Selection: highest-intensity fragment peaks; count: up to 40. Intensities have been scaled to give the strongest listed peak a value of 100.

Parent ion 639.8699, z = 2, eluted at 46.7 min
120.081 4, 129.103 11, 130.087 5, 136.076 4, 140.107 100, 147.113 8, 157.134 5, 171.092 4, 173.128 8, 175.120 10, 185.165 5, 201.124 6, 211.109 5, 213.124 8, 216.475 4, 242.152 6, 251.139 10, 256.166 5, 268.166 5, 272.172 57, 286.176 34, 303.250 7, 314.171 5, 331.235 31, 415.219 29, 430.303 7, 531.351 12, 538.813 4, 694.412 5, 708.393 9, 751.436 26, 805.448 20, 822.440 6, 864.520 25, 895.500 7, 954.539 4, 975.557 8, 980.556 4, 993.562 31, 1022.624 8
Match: TK(+56.03)ELGYTVK(+56.03)K
Confidence in the match: 90%
Mods: propionylation on K2 and propionylation on K9 | Calculated mass: 1277.7231 Da | Error: +1.7 ppm | Intensity explained: 47% | Protein match: Alpha-2-macroglobulin receptor-associated protein (LRPAP1, P30533) | Neutral mass: 1277.725 Da | Order taken from the database: T1-K2
Assignments: 129.103 [y1-H2O] | 130.087 [y1-NH3] | 136.076 [immonium Y] | 147.113 [y1] | 173.128 [int(TV-CO)] | 201.124 [int(TV)] | 268.166 [b2-H2O] | 286.176 [b2] | 314.171 [int(K(+56.03)E)] | 331.235 [y2] | 415.219 [b3] | 430.303 [y3] | 531.351 [y4] | 694.412 [y5] | 751.436 [y6] | 864.520 [y7] | 975.557 [y8-H2O] | 993.562 [y8]

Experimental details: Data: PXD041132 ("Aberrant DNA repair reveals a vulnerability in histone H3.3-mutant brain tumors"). In terms of species, the sample is from Homo sapiens. Conditions of this sample: strain: U2OS; material: cells (histone gel bands from total extract). The peptides come from proteins digested with trypsin. These are HCD spectra acquired on Q Exactive HF.